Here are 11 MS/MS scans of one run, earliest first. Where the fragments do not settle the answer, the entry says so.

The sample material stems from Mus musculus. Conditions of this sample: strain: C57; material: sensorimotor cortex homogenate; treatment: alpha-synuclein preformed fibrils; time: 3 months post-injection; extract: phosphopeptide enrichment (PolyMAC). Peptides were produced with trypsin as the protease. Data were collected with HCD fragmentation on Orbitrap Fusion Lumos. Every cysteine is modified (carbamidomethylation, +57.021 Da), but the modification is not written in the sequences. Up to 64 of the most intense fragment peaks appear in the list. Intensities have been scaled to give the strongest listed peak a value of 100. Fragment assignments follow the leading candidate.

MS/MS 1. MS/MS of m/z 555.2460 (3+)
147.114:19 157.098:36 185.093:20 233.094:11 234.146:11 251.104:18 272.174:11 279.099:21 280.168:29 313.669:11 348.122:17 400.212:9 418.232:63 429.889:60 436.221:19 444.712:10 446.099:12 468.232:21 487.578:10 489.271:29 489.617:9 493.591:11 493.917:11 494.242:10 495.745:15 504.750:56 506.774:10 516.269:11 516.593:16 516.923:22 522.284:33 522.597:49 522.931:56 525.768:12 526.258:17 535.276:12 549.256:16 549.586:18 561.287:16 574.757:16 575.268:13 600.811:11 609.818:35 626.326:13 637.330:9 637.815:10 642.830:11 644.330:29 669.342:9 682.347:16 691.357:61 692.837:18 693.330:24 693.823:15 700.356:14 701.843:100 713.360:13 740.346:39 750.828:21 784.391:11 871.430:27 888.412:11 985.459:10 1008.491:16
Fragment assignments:
147.114: y1 +K
234.146: y2 +S
418.232: y4 +PS
489.271: y5 +A
626.326: y6 +H
313.669: y6^2+
713.360: y7 +S
784.391: y8 +A
871.430: y9 +S
436.221: y9^2+
1008.491: y10 +H
504.750: y10^2+
561.287: y11^2+ +L
609.818: y12^2+ +P
750.828: y14^2+ +DS(ph)
279.099: b2 +YD
446.099: b3 +S(ph)
495.745: y10-H2O^2+
600.811: y12-H2O^2+
644.330: y13-H3PO4^2+
701.843: y14-H3PO4^2+
348.122: b3-H3PO4
574.757: b11-H3PO4^2+
251.104: a2
157.098: PS-CO internal
185.093: PS internal
Candidate peptides:
#1 YDS(ph)PLHSASHAPSSK [99%]
Chemical formula: C68H103N20O27P
Bond coverage: 13 of 14
Protein's organism: Mus musculus
Neutral mass: 1662.716 Da

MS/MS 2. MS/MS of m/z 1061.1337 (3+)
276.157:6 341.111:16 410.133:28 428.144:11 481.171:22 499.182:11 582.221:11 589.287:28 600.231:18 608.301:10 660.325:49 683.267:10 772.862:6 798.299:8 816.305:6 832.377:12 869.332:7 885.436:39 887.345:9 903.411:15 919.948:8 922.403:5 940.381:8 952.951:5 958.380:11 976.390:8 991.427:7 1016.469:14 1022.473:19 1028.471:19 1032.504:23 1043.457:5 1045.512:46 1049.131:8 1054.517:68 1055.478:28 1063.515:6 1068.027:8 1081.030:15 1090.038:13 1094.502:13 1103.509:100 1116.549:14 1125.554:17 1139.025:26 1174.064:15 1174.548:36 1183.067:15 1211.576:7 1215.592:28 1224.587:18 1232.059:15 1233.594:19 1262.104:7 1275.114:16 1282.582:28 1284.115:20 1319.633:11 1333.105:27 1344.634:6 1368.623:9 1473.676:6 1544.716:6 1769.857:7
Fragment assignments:
276.157: y2 +EK
589.287: y5 +PSE
660.325: y6 +A
832.377: y8 +GD
903.411: y9 +A
1215.592: y12 +PSK
608.301: y12^2+
1344.634: y13 +E
1473.676: y14 +E
1544.716: y15 +A
772.862: y15^2+
1769.857: y17 +PK
885.436: y17^2+
1103.509: y21^2+
1139.025: y22^2+ +A
1174.548: y23^2+ +A
1232.059: y24^2+ +D
1282.582: y25^2+ +T
1333.105: y26^2+ +T
1368.623: y27^2+ +A
976.390: b11
919.948: y18-H3PO4^2+
1054.517: y21-H3PO4^2+
1094.502: y21-H2O^2+
1090.038: y22-H3PO4^2+
1125.554: y23-H3PO4^2+
1183.067: y24-H3PO4^2+
1233.594: y25-H3PO4^2+
1284.115: y26-H3PO4^2+
1319.633: y27-H3PO4^2+
341.111: b4-H2O
428.144: b5-H2O
499.182: b6-H2O
600.231: b7-H2O
816.305: b9-H2O
887.345: b10-H2O
958.380: b11-H2O
1028.471: prec-H3PO4^3+
Candidate peptides:
#1 EGDGSATTDAAPATS(ph)PKAEEPSKAGDAPSEEK [98%]
Chemical formula: C126H202N35O59P
Bond coverage: 17 of 31
Protein's organism: Mus musculus
Neutral mass: 3180.379 Da

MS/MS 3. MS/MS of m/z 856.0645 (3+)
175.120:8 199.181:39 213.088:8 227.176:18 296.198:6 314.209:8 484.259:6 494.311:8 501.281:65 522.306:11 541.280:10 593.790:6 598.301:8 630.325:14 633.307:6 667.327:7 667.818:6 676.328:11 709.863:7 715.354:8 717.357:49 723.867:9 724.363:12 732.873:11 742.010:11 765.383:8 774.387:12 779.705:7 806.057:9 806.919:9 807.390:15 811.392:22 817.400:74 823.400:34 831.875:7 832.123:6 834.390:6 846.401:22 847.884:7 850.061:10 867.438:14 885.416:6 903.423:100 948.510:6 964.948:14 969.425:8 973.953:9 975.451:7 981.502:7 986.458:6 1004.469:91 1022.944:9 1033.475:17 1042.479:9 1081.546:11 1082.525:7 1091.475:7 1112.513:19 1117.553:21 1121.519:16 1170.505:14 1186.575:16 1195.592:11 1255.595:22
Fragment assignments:
175.120: y1 +R
501.281: y4 +PQT
630.325: y5 +E
717.357: y6 +S
846.401: y7 +E
903.423: y8 +G
1004.469: y9 +T
1117.553: y10 +L
1022.944: y18^2+
1091.475: y19^2+ +H
1170.505: y21^2+ +SA
227.176: b2 +II
314.209: b3 +S
522.306: b5 +AH
1081.546: b10
541.280: b10^2+
1195.592: b11 +N
598.301: b11^2+
484.259: y4-NH3
885.416: y8-H2O
986.458: y9-H2O
1186.575: y11-H3PO4
593.790: y11-H3PO4^2+
973.953: y18-H3PO4^2+
1042.479: y19-H3PO4^2+
1121.519: y21-H3PO4^2+
296.198: b3-H2O
948.510: b9-H2O
633.307: b12-NH3^2+
676.328: b13-H3PO4^2+
732.873: b14-H3PO4^2+
199.181: a2
494.311: a5
823.400: prec-H3PO4^3+
850.061: prec-H2O^3+
Candidate peptides:
#1 IISAHGCKVDNSS(ph)LTGESEPQTR [85%]
#2 IISAHGCKVDNS(ph)SLTGESEPQTR [15%]
Chemical formula: C101H169N32O42PS
Bond coverage: 14 of 22
Protein's organism: Mus musculus
Neutral mass: 2565.172 Da

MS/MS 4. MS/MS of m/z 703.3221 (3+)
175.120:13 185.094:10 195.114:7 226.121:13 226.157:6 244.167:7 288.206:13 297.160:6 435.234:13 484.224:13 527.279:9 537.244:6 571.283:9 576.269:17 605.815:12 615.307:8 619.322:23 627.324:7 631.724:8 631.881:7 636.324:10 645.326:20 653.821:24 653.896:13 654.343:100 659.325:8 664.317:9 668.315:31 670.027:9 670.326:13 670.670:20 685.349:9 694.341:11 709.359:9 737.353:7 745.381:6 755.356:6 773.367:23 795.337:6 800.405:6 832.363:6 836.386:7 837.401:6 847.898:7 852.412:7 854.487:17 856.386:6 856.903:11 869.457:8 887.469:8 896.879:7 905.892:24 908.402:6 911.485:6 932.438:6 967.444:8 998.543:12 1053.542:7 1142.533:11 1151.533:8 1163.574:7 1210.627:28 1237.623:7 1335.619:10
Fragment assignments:
175.120: y1 +R
967.444: y8
484.224: y8^2+
1151.533: y10 +PS
576.269: y10^2+
1335.619: y12 +PS
668.315: y12^2+
773.367: b8
869.457: y8-H3PO4
435.234: y8-H3PO4^2+
1053.542: y10-H3PO4
527.279: y10-H3PO4^2+
1237.623: y12-H3PO4
619.322: y12-H3PO4^2+
709.359: b8-CH4SO
755.356: b8-H2O
852.412: b9-H2O
670.670: prec-H3PO4^3+
Candidate peptides:
#1 M(ox)GPSSSPIPSPSPS(ph)PTDSKR [60%]
#2 M(ox)GPSSSPIPSPSPSPTDS(ph)KR [20%]
#3 M(ox)GPSSSPIPSPSPSPT(ph)DSKR [10%]
Protein's organism: Mus musculus
Neutral mass: 2106.944 Da

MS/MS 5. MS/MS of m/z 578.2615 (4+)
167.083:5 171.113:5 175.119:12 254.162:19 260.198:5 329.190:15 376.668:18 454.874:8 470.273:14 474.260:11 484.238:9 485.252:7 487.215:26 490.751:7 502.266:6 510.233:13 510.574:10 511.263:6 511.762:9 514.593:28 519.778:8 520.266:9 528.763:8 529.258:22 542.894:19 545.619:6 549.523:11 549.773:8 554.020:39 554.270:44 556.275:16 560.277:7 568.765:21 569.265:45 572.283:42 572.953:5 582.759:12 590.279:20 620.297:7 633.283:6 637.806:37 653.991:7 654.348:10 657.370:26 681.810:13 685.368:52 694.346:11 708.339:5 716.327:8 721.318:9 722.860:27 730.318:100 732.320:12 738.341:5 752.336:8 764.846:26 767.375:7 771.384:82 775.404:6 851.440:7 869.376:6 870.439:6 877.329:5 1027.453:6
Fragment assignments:
175.119: y1 +R
485.252: y3 +FY
572.283: y4 +S
732.320: y5 +C
869.376: y6 +H
1027.453: y8 +SA
582.759: y9^2+ +H
633.283: y10^2+ +T
681.810: y11^2+ +P
454.874: y11^3+
542.894: y13^3+ +PS(ph)
716.327: y12-H3PO4^2+
764.846: y13-H3PO4^2+
554.270: b6-NH3
474.260: b10-H3PO4^2+
Candidate peptides:
#1 GSRVNGLPS(ph)PTHSAHCSFYR [85%]
#2 another sequence or form [15%]
Chemical formula: C95H145N32O32PS
Bond coverage: 10 of 19
Protein's organism: Mus musculus
Neutral mass: 2309.017 Da

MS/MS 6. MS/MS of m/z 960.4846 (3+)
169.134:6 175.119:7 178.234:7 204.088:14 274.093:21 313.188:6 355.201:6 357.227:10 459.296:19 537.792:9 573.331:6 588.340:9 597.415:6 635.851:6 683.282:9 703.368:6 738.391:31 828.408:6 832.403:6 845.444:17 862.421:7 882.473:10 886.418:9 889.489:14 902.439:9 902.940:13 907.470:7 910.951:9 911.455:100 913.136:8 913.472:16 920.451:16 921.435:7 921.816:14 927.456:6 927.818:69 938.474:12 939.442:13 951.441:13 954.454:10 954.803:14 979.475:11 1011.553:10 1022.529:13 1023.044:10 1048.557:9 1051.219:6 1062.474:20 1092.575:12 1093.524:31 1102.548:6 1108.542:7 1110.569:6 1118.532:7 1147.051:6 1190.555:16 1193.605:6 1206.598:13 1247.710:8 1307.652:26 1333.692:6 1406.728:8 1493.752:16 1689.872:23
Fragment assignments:
459.296: y4
588.340: y5 +E
703.368: y6 +D
832.403: y7 +E
979.475: y8 +F
1093.524: y9 +N
1206.598: y10 +I
1307.652: y11 +T
1406.728: y12 +V
1493.752: y13 +S
1689.872: y15 +PV
845.444: y15^2+
1022.529: y18^2+ +PEK
927.456: y24^3+
357.227: b3 +VTR
1062.474: b9
1190.555: b10 +K
738.391: b7-H3PO4
1092.575: b10-H3PO4
828.408: b15-H2O^2+
927.818: prec-H3PO4^3+
954.803: prec-NH3^3+
313.188: PSK internal
355.201: PEK internal
Candidate peptides:
#1 VTRPNTS(ph)PEKPVSVTINFEDEPSKK [90%]
#2 VTRPNT(ph)SPEKPVSVTINFEDEPSKK [10%]
Chemical formula: C122H200N33O45P
Bond coverage: 15 of 24
Protein's organism: Mus musculus
Neutral mass: 2878.432 Da

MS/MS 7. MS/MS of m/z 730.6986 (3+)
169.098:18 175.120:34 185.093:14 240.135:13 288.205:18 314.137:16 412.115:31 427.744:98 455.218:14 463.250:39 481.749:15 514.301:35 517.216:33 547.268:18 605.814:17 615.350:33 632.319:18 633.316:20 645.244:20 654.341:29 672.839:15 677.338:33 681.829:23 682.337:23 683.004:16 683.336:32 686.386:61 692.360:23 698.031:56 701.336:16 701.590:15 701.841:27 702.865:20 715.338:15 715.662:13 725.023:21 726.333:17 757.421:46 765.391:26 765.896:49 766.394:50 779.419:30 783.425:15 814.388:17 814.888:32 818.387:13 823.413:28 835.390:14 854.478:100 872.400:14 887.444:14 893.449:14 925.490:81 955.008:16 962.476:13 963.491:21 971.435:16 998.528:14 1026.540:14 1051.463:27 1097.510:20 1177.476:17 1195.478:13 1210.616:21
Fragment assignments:
175.120: y1 +R
288.205: y2 +L
925.490: y9
463.250: y9^2+
1026.540: y10 +T
835.390: b7
1051.463: b9 +SE
681.829: b12^2+ +LTP
725.023: prec-NH3^3+
682.337: b12^2+ M+1
Candidate peptides:
#1 RGS(ph)QLNVSELTPSSHASALR [85%]
#2 another sequence or form [15%]
Chemical formula: C87H149N30O34P
Bond coverage: 7 of 19
Neutral mass: 2189.074 Da

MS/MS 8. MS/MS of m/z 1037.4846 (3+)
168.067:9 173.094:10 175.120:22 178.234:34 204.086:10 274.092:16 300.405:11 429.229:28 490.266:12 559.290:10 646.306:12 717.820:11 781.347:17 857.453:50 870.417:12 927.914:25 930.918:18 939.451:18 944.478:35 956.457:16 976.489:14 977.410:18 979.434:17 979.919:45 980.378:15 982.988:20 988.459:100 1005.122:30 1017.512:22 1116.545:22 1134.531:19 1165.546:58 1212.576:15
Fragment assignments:
175.120: y1 +R
857.453: y8
429.229: y8^2+
944.478: y9 +S
982.988: y20^2+
1165.546: y23^2+ +PTS(ph)
781.347: b7
979.434: b9 +PT
646.306: y6-NH3
1017.512: y21-H3PO4^2+
1116.545: y23-H3PO4^2+
Candidate peptides:
#1 TSTYDNVPTS(ph)PQSQGNPAGALSPPASDSKR [55%]
#2 another sequence or form [45%]
Neutral mass: 3109.432 Da

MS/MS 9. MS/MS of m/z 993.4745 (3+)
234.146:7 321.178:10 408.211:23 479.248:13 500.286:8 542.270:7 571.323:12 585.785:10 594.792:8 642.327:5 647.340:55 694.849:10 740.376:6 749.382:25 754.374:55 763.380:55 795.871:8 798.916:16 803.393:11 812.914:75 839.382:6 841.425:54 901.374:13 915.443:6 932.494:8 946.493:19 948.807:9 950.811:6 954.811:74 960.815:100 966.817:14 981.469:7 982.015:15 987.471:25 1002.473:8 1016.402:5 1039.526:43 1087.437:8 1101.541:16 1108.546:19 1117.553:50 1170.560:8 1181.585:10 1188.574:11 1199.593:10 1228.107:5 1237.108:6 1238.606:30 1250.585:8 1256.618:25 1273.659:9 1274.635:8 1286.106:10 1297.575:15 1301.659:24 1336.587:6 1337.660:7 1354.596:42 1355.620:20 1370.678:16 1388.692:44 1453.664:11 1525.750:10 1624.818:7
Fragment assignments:
234.146: y2 +SK
321.178: y3 +S
408.211: y4 +S
479.248: y5 +A
647.340: y7 +PA
901.374: y9 +SS(ph)
1016.402: y10 +D
1087.437: y11 +A
1297.575: y13 +PI
1354.596: y14 +G
1453.664: y15 +V
795.871: y16^2+ +H
839.382: y17^2+ +S
500.286: b4
571.323: b5 +A
915.443: b8 +PSC
1002.473: b9 +S
1101.541: b10 +V
1188.574: b11 +S
594.792: b11^2+
1301.659: b12 +I
1388.692: b13 +S
694.849: b13^2+
1525.750: b14 +H
763.380: b14^2+
1624.818: b15 +V
812.914: b15^2+
841.425: b16^2+ +G
946.493: b18^2+ +PI
982.015: b19^2+ +A
1039.526: b20^2+ +D
1250.585: b24^2+
1286.106: b25^2+ +A
803.393: y9-H3PO4
1199.593: y13-H3PO4
1256.618: y14-H3PO4
1336.587: y14-H2O
542.270: b10-H2O^2+
1170.560: b11-H2O
585.785: b11-H2O^2+
642.327: b12-H2O^2+
1370.678: b13-H2O
754.374: b14-H2O^2+
1117.553: b22-H3PO4^2+
1237.108: b25-H3PO4^2+
1273.659: a12
960.815: prec-H3PO4^3+
987.471: prec-H2O^3+
Candidate peptides:
#1 RLTEAPSCSVSISHVGPIADSS(ph)PAASSSK [85%]
#2 RLTEAPSCSVSISHVGPIADS(ph)SPAASSSK [10%]
Chemical formula: C120H201N36O48PS
Bond coverage: 19 of 28
Protein's organism: Mus musculus
Neutral mass: 2977.402 Da

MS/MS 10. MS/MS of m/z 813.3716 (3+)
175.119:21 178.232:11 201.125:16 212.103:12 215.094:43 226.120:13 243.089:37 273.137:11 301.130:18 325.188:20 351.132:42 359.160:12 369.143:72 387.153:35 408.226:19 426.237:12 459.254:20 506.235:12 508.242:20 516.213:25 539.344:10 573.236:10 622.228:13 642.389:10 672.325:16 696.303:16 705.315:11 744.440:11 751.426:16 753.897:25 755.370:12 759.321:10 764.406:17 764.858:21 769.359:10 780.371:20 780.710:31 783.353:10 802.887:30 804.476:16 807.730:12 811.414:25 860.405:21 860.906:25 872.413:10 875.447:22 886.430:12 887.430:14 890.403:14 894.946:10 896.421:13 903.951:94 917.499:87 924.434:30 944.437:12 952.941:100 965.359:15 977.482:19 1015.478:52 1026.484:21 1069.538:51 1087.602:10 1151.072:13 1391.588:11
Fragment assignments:
175.119: y1 +R
539.344: y4 +KVH
751.426: y6 +PD
1015.478: y8 +PS(ph)
508.242: y8^2+
672.325: y12^2+
802.887: y15^2+ +GGF
860.405: y16^2+ +D
924.434: y18^2+ +GA
952.941: y19^2+ +G
1026.484: y20^2+ +F
387.153: b4
917.499: y8-H3PO4
459.254: y8-H3PO4^2+
1087.602: y10-H3PO4
753.897: y15-H3PO4^2+
811.414: y16-H3PO4^2+
875.447: y18-H3PO4^2+
903.951: y19-H3PO4^2+
944.437: y19-NH3^2+
977.482: y20-H3PO4^2+
369.143: b4-H2O
516.213: b5-H2O
573.236: b6-H2O
359.160: a4
780.710: prec-H3PO4^3+
860.906: y16^2+ M+1
Candidate peptides:
#1 (pyro)-QSSTFGGADGGFSAGIPS(ph)PDKVHR [90%]
Chemical formula: C102H153N30O38P
Bond coverage: 10 of 23
Protein's organism: Mus musculus
Neutral mass: 2437.093 Da

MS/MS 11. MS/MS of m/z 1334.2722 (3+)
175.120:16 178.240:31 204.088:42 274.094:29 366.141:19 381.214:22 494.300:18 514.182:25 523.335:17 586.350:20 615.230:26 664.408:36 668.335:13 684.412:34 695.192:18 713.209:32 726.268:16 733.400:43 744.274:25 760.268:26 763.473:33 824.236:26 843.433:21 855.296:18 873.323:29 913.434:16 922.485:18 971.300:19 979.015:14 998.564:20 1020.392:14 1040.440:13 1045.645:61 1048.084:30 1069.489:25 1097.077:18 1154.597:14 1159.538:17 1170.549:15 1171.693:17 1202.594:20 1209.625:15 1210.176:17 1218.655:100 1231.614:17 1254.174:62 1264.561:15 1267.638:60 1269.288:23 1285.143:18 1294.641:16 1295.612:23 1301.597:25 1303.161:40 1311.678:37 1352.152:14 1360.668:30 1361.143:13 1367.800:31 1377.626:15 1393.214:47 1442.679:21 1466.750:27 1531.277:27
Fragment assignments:
381.214: y3 +SFK
494.300: y4 +L
664.408: y6 +GL
763.473: y7 +V
1045.645: y10 +PGK
733.400: y14^2+
843.433: y16^2+ +GY
922.485: y18^2+ +GT
979.015: y19^2+ +L
1097.077: y21^2+ +VH
1154.597: y22^2+ +D
1267.638: y24^2+ +PE
1303.161: y25^2+ +A
1360.668: y26^2+ +D
713.209: b6
971.300: b8 +EE
1171.693: y12-H3PO4
586.350: y12-H3PO4^2+
1367.800: y14-H3PO4
684.412: y14-H3PO4^2+
998.564: y20-H3PO4^2+
1048.084: y21-H3PO4^2+
1218.655: y24-H3PO4^2+
1254.174: y25-H3PO4^2+
1294.641: y25-NH3^2+
1311.678: y26-H3PO4^2+
1352.152: y26-NH3^2+
1393.214: y27-H3PO4^2+
1466.750: y28-H3PO4^2+
1531.277: y29-H3PO4^2+
514.182: b5-H3PO4
615.230: b6-H3PO4
695.192: b6-H2O
744.274: b7-H3PO4
824.236: b7-H2O
873.323: b8-H3PO4
1020.392: b9-H3PO4
1301.597: prec-H3PO4^3+
Candidate peptides:
#1 (ac)-ASES(ph)DTEEFYDAPEDVHLGTGYPVGS(ph)PGKVGLLSFK [65%]
#2 (ac)-AS(ph)ESDTEEFYDAPEDVHLGTGYPVGS(ph)PGKVGLLSFK [25%]
Protein's organism: Mus musculus
Neutral mass: 3999.795 Da